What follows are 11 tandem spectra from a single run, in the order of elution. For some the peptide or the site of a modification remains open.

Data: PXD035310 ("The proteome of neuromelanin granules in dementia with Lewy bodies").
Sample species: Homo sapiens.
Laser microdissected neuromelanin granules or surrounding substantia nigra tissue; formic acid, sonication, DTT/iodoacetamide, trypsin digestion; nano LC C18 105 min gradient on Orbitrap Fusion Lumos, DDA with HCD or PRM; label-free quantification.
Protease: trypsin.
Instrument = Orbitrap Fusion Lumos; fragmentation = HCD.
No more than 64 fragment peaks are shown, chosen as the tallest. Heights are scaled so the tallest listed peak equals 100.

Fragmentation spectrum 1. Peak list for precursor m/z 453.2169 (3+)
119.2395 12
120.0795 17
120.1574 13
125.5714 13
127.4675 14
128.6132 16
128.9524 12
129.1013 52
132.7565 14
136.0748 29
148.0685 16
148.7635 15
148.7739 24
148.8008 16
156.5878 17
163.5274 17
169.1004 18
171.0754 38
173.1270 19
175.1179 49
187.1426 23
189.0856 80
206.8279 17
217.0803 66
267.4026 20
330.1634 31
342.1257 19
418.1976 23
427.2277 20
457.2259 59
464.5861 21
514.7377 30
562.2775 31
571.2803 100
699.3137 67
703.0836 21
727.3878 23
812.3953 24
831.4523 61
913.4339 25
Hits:
1) SELDTIDSQH[Carbamidomethyl]R (possible)
2) SELDTID[Carbamidomethyl]SQHR (unlikely)
The peaks do not settle the modification site.
Precursor neutral mass: 1356.629 Da
Fragment ions for the first candidate:
119.2395 12 n/a
120.0795 17 n/a
120.1574 13 n/a
125.5714 13 n/a
127.4675 14 n/a
128.6132 16 n/a
128.9524 12 n/a
129.1013 52 n/a
132.7565 14 n/a
136.0748 29 n/a
148.0685 16 n/a
148.7635 15 n/a
148.7739 24 n/a
148.8008 16 n/a
156.5878 17 n/a
163.5274 17 n/a
169.1004 18 n/a
171.0754 38 n/a
173.1270 19 n/a
175.1179 49 y1
187.1426 23 n/a
189.0856 80 a2
206.8279 17 n/a
217.0803 66 b2
267.4026 20 n/a
330.1634 31 b3
342.1257 19 n/a
418.1976 23 n/a
427.2277 20 n/a
457.2259 59 y7^2
464.5861 21 n/a
514.7377 30 y8^2
562.2775 31 y9-18^2
571.2803 100 y9^2
699.3137 67 y5
703.0836 21 n/a
727.3878 23 n/a
812.3953 24 y6
831.4523 61 n/a
913.4339 25 y7

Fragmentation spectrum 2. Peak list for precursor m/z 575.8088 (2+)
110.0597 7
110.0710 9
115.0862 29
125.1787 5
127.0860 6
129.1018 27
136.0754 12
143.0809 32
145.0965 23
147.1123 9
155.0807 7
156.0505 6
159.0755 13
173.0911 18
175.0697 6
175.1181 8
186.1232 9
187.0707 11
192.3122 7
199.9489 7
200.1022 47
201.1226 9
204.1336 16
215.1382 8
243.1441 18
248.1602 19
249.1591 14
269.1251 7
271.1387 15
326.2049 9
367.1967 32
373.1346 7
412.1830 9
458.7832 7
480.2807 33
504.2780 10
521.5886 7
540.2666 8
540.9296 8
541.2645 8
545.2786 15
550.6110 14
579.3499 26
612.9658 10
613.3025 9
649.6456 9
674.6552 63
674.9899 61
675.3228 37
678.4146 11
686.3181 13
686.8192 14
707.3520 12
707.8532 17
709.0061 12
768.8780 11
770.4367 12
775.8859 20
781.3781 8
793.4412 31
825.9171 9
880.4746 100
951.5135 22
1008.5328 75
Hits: no peptide assigned
Precursor neutral mass: 1149.603 Da

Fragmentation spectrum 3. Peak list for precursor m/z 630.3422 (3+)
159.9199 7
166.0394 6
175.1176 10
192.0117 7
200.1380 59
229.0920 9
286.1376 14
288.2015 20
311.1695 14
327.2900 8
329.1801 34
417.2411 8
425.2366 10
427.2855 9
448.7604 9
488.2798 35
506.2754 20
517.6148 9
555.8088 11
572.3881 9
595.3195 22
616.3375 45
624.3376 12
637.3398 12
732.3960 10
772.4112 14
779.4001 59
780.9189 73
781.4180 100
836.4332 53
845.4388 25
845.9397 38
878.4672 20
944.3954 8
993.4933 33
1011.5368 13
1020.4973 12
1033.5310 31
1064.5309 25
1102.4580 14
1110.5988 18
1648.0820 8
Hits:
1) AKEPTK[Carbamidomethyl]LADVYQAELR (likely)
Precursor neutral mass: 1888.005 Da
Fragment ions:
159.9199 7 n/a
166.0394 6 n/a
175.1176 10 y1
192.0117 7 n/a
200.1380 59 b2
229.0920 9 n/a
286.1376 14 internal-ADV
288.2015 20 y2
311.1695 14 b3-18
327.2900 8 n/a
329.1801 34 b3
417.2411 8 y3
425.2366 10 n/a
427.2855 9 n/a
448.7604 9 b8^2
488.2798 35 y4
506.2754 20 b9^2
517.6148 9 n/a
555.8088 11 b10^2
572.3881 9 n/a
595.3195 22 n/a
616.3375 45 y5
624.3376 12 precursor-18^3
637.3398 12 b11^2
732.3960 10 y12^2
772.4112 14 y13-17^2
779.4001 59 y6
780.9189 73 y13^2
781.4180 100 y13^2 isotope
836.4332 53 y14-18^2
845.4388 25 y14^2
845.9397 38 y14^2 isotope
878.4672 20 y7
944.3954 8 n/a
993.4933 33 y8
1011.5368 13 b9
1020.4973 12 n/a
1033.5310 31 n/a
1064.5309 25 y9
1102.4580 14 n/a
1110.5988 18 b10
1648.0820 8 n/a

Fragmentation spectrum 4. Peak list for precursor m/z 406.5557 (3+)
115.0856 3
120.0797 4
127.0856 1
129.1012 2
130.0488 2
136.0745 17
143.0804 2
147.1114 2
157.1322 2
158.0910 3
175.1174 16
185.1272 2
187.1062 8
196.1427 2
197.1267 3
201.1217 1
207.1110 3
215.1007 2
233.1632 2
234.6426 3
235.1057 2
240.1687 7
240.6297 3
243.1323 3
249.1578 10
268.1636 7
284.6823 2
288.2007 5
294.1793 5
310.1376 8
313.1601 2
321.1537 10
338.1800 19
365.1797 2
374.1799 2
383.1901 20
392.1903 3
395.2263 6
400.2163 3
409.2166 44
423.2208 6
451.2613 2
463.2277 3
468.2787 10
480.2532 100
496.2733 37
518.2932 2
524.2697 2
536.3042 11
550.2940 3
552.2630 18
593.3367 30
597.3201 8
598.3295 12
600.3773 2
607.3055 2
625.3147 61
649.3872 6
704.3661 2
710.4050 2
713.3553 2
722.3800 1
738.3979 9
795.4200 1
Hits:
1) [Carbamidomethyl]-LPEVEVPQHL (possible)
Precursor neutral mass: 1216.645 Da
Fragment ions:
115.0856 3 n/a
120.0797 4 n/a
127.0856 1 n/a
129.1012 2 n/a
130.0488 2 n/a
136.0745 17 n/a
143.0804 2 n/a
147.1114 2 n/a
157.1322 2 n/a
158.0910 3 n/a
175.1174 16 n/a
185.1272 2 n/a
187.1062 8 n/a
196.1427 2 n/a
197.1267 3 n/a
201.1217 1 n/a
207.1110 3 n/a
215.1007 2 n/a
233.1632 2 n/a
234.6426 3 n/a
235.1057 2 n/a
240.1687 7 a2
240.6297 3 n/a
243.1323 3 n/a
249.1578 10 n/a
268.1636 7 b2
284.6823 2 n/a
288.2007 5 n/a
294.1793 5 n/a
310.1376 8 n/a
313.1601 2 n/a
321.1537 10 n/a
338.1800 19 n/a
365.1797 2 n/a
374.1799 2 n/a
383.1901 20 n/a
392.1903 3 n/a
395.2263 6 n/a
400.2163 3 n/a
409.2166 44 n/a
423.2208 6 n/a
451.2613 2 n/a
463.2277 3 n/a
468.2787 10 a4
480.2532 100 n/a
496.2733 37 b4
518.2932 2 n/a
524.2697 2 y9^2
536.3042 11 n/a
550.2940 3 n/a
552.2630 18 n/a
593.3367 30 y5
597.3201 8 a5
598.3295 12 n/a
600.3773 2 n/a
607.3055 2 b5-18
625.3147 61 b5
649.3872 6 n/a
704.3661 2 y6-18
710.4050 2 n/a
713.3553 2 n/a
722.3800 1 y6
738.3979 9 n/a
795.4200 1 n/a

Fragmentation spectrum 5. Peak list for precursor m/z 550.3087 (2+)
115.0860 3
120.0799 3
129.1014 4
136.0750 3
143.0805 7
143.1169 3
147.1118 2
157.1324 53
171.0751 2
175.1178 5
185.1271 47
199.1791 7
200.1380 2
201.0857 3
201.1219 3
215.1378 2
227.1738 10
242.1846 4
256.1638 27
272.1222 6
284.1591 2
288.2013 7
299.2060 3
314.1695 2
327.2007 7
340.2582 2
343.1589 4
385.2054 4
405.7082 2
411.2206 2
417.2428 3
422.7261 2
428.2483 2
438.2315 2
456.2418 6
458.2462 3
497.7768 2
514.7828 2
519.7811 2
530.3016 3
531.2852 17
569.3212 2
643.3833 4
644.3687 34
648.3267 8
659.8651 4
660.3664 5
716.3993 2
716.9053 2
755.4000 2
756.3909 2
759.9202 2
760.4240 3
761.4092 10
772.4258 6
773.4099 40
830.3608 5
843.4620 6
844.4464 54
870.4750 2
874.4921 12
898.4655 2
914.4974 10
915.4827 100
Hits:
1) ALAAELNQ[Deamidated]LR (probable)
2) ALAAELN[Deamidated]QLR (unlikely)
The peaks do not settle the modification site.
Molecular formula: C47H82N14O16
Error: -0.4 ppm
Matched intensity: 75%
Species: Homo sapiens
Precursor neutral mass: 1098.603 Da
Fragment ions for the first candidate:
115.0860 3 internal-AA-28
120.0799 3 n/a
129.1014 4 n/a
136.0750 3 n/a
143.0805 7 internal-AA
143.1169 3 n/a
147.1118 2 n/a
157.1324 53 a2
171.0751 2 n/a
175.1178 5 y1
185.1271 47 b2
199.1791 7 n/a
200.1380 2 n/a
201.0857 3 internal-AE
201.1219 3 n/a
215.1378 2 n/a
227.1738 10 n/a
242.1846 4 n/a
256.1638 27 b3
272.1222 6 internal-AAE
284.1591 2 n/a
288.2013 7 y2
299.2060 3 a4
314.1695 2 internal-AEL
327.2007 7 b4
340.2582 2 n/a
343.1589 4 n/a
385.2054 4 internal-LAAE
405.7082 2 n/a
411.2206 2 n/a
417.2428 3 y3
422.7261 2 y7^2
428.2483 2 a5
438.2315 2 b5-18
456.2418 6 b5
458.2462 3 y8^2
497.7768 2 n/a
514.7828 2 y9^2
519.7811 2 n/a
530.3016 3 n/a
531.2852 17 y4
569.3212 2 b6
643.3833 4 n/a
644.3687 34 y5
648.3267 8 n/a
659.8651 4 n/a
660.3664 5 n/a
716.3993 2 n/a
716.9053 2 n/a
755.4000 2 y6-18
756.3909 2 y6-17
759.9202 2 n/a
760.4240 3 n/a
761.4092 10 n/a
772.4258 6 n/a
773.4099 40 y6
830.3608 5 n/a
843.4620 6 n/a
844.4464 54 y7
870.4750 2 n/a
874.4921 12 n/a
898.4655 2 n/a
914.4974 10 n/a
915.4827 100 y8

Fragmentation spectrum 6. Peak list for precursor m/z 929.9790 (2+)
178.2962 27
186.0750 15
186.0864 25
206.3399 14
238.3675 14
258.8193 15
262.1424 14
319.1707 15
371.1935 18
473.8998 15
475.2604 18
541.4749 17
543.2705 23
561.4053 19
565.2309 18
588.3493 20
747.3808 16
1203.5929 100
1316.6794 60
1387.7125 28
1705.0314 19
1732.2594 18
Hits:
1) ASAELALGENSEVLK[Formyl]SGR (possible)
Precursor neutral mass: 1857.943 Da
Fragment ions:
178.2962 27 n/a
186.0750 15 n/a
186.0864 25 n/a
206.3399 14 n/a
238.3675 14 n/a
258.8193 15 n/a
262.1424 14 n/a
319.1707 15 y3
371.1935 18 internal-ALGE
473.8998 15 n/a
475.2604 18 y4
541.4749 17 n/a
543.2705 23 b6
561.4053 19 n/a
565.2309 18 n/a
588.3493 20 y5
747.3808 16 n/a
1203.5929 100 y11
1316.6794 60 y12
1387.7125 28 y13
1705.0314 19 n/a
1732.2594 18 n/a

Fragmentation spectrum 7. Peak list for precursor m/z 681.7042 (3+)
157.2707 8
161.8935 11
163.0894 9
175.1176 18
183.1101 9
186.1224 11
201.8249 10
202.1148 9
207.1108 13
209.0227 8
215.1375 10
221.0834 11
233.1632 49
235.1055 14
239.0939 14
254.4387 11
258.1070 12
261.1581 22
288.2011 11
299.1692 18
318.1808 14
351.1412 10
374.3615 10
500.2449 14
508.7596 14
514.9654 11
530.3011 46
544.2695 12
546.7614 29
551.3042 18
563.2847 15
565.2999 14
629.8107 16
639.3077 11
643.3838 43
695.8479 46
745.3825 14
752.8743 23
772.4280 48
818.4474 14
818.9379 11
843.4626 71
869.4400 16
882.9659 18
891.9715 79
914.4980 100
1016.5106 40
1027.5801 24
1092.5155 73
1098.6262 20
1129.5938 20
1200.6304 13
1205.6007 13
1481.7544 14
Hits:
1) FLEQQNK[Carbamidomethyl]ALAAELNQLR (possible)
2) FLE[Carbamidomethyl]QQNKALAAELNQLR (unlikely)
The peaks do not settle the modification site.
Precursor neutral mass: 2042.091 Da
Fragment ions for the first candidate:
157.2707 8 n/a
161.8935 11 n/a
163.0894 9 n/a
175.1176 18 y1
183.1101 9 n/a
186.1224 11 n/a
201.8249 10 n/a
202.1148 9 n/a
207.1108 13 n/a
209.0227 8 n/a
215.1375 10 n/a
221.0834 11 n/a
233.1632 49 a2
235.1055 14 n/a
239.0939 14 n/a
254.4387 11 n/a
258.1070 12 internal-EQ
261.1581 22 b2
288.2011 11 y2
299.1692 18 n/a
318.1808 14 n/a
351.1412 10 n/a
374.3615 10 n/a
500.2449 14 b4-18
508.7596 14 b8^2
514.9654 11 n/a
530.3011 46 y4
544.2695 12 n/a
546.7614 29 n/a
551.3042 18 n/a
563.2847 15 n/a
565.2999 14 b9^2
629.8107 16 n/a
639.3077 11 n/a
643.3838 43 y5
695.8479 46 n/a
745.3825 14 n/a
752.8743 23 n/a
772.4280 48 y6
818.4474 14 y14-18^2
818.9379 11 y14-17^2
843.4626 71 y7
869.4400 16 b15-18^2
882.9659 18 y15-18^2
891.9715 79 y15^2
914.4980 100 y8
1016.5106 40 b8
1027.5801 24 y9
1092.5155 73 n/a
1098.6262 20 y10
1129.5938 20 b9
1200.6304 13 b10
1205.6007 13 n/a
1481.7544 14 n/a

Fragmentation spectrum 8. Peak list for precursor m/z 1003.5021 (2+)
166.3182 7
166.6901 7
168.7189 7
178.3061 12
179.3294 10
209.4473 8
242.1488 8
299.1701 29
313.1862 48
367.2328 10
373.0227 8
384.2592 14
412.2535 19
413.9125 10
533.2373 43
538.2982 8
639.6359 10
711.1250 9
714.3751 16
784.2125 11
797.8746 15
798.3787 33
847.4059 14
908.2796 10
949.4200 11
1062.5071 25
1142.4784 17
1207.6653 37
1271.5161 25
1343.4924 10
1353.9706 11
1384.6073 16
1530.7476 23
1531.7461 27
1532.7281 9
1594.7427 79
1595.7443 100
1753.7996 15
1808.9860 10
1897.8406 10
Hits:
1) AIGAVPLIQ[Deamidated]GEYM[Oxidation]IPC[Carbamidomethyl]EK (probable)
Molecular formula: C89H144N20O28S2
Error: -0.2 ppm
Matched intensity: 57%
Species: Homo sapiens
Precursor neutral mass: 2004.990 Da
Fragment ions:
166.3182 7 n/a
166.6901 7 n/a
168.7189 7 n/a
178.3061 12 n/a
179.3294 10 n/a
209.4473 8 n/a
242.1488 8 b3
299.1701 29 n/a
313.1862 48 b4
367.2328 10 n/a
373.0227 8 n/a
384.2592 14 a5
412.2535 19 b5
413.9125 10 n/a
533.2373 43 y4
538.2982 8 n/a
639.6359 10 n/a
711.1250 9 n/a
714.3751 16 n/a
784.2125 11 n/a
797.8746 15 y13^2
798.3787 33 n/a
847.4059 14 y14^2
908.2796 10 n/a
949.4200 11 n/a
1062.5071 25 n/a
1142.4784 17 y9
1207.6653 37 n/a
1271.5161 25 y10
1343.4924 10 n/a
1353.9706 11 n/a
1384.6073 16 y11
1530.7476 23 y13-64
1531.7461 27 y13-64 isotope
1532.7281 9 n/a
1594.7427 79 y13
1595.7443 100 y13 isotope
1753.7996 15 n/a
1808.9860 10 n/a
1897.8406 10 n/a

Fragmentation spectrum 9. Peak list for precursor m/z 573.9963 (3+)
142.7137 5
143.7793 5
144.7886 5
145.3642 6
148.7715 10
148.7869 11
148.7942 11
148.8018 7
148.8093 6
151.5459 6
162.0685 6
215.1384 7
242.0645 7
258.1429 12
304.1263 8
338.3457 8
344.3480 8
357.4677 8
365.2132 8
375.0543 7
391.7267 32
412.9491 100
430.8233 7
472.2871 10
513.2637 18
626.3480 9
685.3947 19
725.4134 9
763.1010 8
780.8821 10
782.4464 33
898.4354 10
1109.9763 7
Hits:
1) [Carbamidomethyl]-DIQVIVNVPPTIQAR (unlikely)
Precursor neutral mass: 1718.967 Da
Fragment ions:
142.7137 5 n/a
143.7793 5 n/a
144.7886 5 n/a
145.3642 6 n/a
148.7715 10 n/a
148.7869 11 n/a
148.7942 11 n/a
148.8018 7 n/a
148.8093 6 n/a
151.5459 6 n/a
162.0685 6 n/a
215.1384 7 n/a
242.0645 7 n/a
258.1429 12 a2
304.1263 8 n/a
338.3457 8 n/a
344.3480 8 n/a
357.4677 8 n/a
365.2132 8 n/a
375.0543 7 n/a
391.7267 32 y7^2
412.9491 100 n/a
430.8233 7 n/a
472.2871 10 n/a
513.2637 18 b4
626.3480 9 b5
685.3947 19 y6
725.4134 9 b6
763.1010 8 n/a
780.8821 10 n/a
782.4464 33 y7
898.4354 10 n/a
1109.9763 7 n/a

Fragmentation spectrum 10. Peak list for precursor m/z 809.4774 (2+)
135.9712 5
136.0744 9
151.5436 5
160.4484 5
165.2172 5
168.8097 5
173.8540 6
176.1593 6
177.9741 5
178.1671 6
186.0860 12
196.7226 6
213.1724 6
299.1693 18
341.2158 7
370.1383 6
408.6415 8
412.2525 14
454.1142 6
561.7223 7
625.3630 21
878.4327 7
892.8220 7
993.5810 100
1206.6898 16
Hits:
1) [Carbamidomethyl]-GALINVPPPFLGLPR (possible)
Precursor neutral mass: 1616.940 Da
Fragment ions:
135.9712 5 n/a
136.0744 9 n/a
151.5436 5 n/a
160.4484 5 n/a
165.2172 5 n/a
168.8097 5 n/a
173.8540 6 n/a
176.1593 6 n/a
177.9741 5 n/a
178.1671 6 n/a
186.0860 12 b2
196.7226 6 n/a
213.1724 6 n/a
299.1693 18 b3
341.2158 7 internal-LIN
370.1383 6 n/a
408.6415 8 n/a
412.2525 14 b4
454.1142 6 n/a
561.7223 7 n/a
625.3630 21 b6
878.4327 7 n/a
892.8220 7 n/a
993.5810 100 y9
1206.6898 16 y11

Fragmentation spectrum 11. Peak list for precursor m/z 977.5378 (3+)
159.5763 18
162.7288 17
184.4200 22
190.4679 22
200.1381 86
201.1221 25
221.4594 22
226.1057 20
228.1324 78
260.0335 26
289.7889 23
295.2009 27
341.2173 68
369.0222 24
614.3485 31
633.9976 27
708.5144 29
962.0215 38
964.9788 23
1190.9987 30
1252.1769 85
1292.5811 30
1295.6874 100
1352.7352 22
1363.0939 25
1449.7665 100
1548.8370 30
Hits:
1) NLISPDLGVVFLNVPENLK[Carbamidomethyl]NPEPNIK (unlikely)
2) NLISPDLGVVFLNVPE[Carbamidomethyl]NLKNPEPNIK (unlikely)
3) NLISPDLGVVFLNVPENLKNPE[Carbamidomethyl]PNIK (unlikely)
The peaks do not settle the modification site.
Precursor neutral mass: 2929.592 Da
Fragment ions for the first candidate:
159.5763 18 n/a
162.7288 17 n/a
184.4200 22 n/a
190.4679 22 n/a
200.1381 86 a2
201.1221 25 internal-IS
221.4594 22 n/a
226.1057 20 n/a
228.1324 78 b2
260.0335 26 n/a
289.7889 23 n/a
295.2009 27 n/a
341.2173 68 b3
369.0222 24 n/a
614.3485 31 n/a
633.9976 27 n/a
708.5144 29 n/a
962.0215 38 y16^2
964.9788 23 n/a
1190.9987 30 n/a
1252.1769 85 y22^2
1292.5811 30 n/a
1295.6874 100 y23^2
1352.7352 22 y11
1363.0939 25 n/a
1449.7665 100 y12
1548.8370 30 y13